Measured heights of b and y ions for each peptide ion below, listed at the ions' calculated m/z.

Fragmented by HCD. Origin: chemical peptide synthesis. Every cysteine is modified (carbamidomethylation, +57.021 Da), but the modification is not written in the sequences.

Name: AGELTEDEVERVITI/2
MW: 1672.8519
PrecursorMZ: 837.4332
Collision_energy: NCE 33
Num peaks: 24
129.066 29 b2
132.102 9 y1
233.150 47 y2
258.108 100 b3
346.234 2 y3
371.193 19 b4
472.240 12 b5
601.283 4 b6
601.403 18 y5
615.286 35 b11++
664.820 4 b12++
716.310 2 b7
730.446 20 y6
829.514 20 y7
845.352 2 b8
944.421 2 b9
958.557 20 y8
1073.584 41 y9
1202.626 43 y10
1229.564 16 b11
1303.674 63 y11
1328.633 19 b12
1416.758 7 y12
1441.717 16 b13

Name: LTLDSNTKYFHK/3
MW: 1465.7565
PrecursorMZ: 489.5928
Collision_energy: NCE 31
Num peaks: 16
147.113 40 y1
215.139 59 b2
284.172 13 y2
431.240 9 y3
437.237 2 b8++
469.248 7 y7++
512.764 41 y8++
570.278 55 y9++
594.303 15 y4
626.820 100 y10++
677.344 93 y11++
722.398 10 y5
823.446 9 y6
937.489 5 y7
1024.521 8 y8
1139.548 13 y9

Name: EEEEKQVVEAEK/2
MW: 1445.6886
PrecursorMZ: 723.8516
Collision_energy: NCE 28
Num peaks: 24
147.113 69 y1
259.092 61 b2
276.155 57 y2
347.193 76 y3
388.135 27 b3
465.766 20 y8++
476.235 79 y4
517.178 11 b4
530.288 34 y9++
575.304 69 y5
594.809 72 y10++
645.273 6 b5
659.330 57 y11++
674.372 59 y6
773.331 24 b6
802.430 100 y7
872.400 26 b7
930.525 62 y8
971.468 30 b8
1059.568 48 y9
1100.511 21 b9
1171.548 17 b10
1188.611 29 y10
1300.590 34 b11

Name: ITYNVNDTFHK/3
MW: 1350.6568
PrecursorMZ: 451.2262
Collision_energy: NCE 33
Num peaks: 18
147.113 27 y1
215.139 31 b2
266.648 4 y4++
284.172 100 y2
378.202 3 b3
381.182 3 y6++
430.717 4 y7++
431.240 33 y3
487.738 6 y8++
492.245 10 b4
532.288 44 y4
569.270 7 y9++
591.314 3 b5
647.315 42 y5
761.358 81 y6
860.426 44 y7
974.469 54 y8
1137.532 2 y9

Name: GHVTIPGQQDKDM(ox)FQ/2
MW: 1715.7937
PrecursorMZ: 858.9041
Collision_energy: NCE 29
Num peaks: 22
147.076 2 y1
195.088 53 b2
294.156 46 b3
395.204 42 b4
441.180 1 y3
508.288 32 b5
605.264 3 y10++
638.818 2 b12++
684.302 6 y5
712.335 3 b13++
785.870 4 b14++
790.421 1 b8
799.329 5 y6
830.393 1 y14++
918.479 1 b9
927.388 3 y7
1112.468 4 y9
1209.521 100 y10
1276.628 2 b12
1322.604 7 y11
1423.663 11 b13
1522.721 5 y13

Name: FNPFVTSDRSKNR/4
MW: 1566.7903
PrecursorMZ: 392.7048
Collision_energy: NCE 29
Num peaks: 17
175.119 9 y1
220.802 1 y5+++
262.119 22 b2
288.155 1 y7+++
289.162 1 y2
321.837 4 y8+++
330.699 11 y5++
359.171 7 b3
388.212 5 y6++
431.728 41 y7++
436.234 22 y11+++
474.248 3 y12+++
482.252 100 y8++
504.289 2 y4
506.240 7 b4
531.786 43 y9++
605.320 30 y10++